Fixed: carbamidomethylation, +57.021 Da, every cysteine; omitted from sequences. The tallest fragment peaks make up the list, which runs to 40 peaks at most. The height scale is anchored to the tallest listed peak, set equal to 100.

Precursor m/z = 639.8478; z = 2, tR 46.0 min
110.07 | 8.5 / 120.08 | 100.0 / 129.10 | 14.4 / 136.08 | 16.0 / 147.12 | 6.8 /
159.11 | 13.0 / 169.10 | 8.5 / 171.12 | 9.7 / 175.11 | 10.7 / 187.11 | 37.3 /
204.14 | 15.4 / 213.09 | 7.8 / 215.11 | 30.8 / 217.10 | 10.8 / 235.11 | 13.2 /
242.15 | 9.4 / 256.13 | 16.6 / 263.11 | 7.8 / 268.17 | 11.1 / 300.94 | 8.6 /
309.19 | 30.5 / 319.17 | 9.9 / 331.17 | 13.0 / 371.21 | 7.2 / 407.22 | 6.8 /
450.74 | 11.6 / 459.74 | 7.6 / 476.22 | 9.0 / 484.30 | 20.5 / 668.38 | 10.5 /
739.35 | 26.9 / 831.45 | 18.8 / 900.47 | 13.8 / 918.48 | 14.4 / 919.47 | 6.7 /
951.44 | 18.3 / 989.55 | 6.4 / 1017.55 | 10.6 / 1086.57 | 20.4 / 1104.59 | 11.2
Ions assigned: {"y2": 175.11, "b3": 371.21, "b4": 484.30, "b6": 668.38, "b7": 831.45, "b8": 918.48, "b8^2+": 459.74, "b9": 1017.55, "b10": 1104.59, "b7-H2O^2+": 407.22, "b8-H2O": 900.47, "b8-H2O^2+": 450.74, "b10-H2O": 1086.57, "a9": 989.55, "imm(Y)": 136.08}
Shortlist:
- RVDIPSYSVSVG, 99%
PTMs: none
Monoisotopic mass: 1277.6616 Da
Error: +15.2 ppm
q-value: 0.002
Peptide ends: one end was not made by the enzyme
Order not fixed by the main ion series: R1-D3, P5-S6, V11-G12

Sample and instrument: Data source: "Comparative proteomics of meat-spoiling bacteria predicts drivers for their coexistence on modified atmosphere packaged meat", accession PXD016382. Cleaved with trypsin. The mass spectrometer used was Q Exactive HF-X, with HCD as the fragmentation method.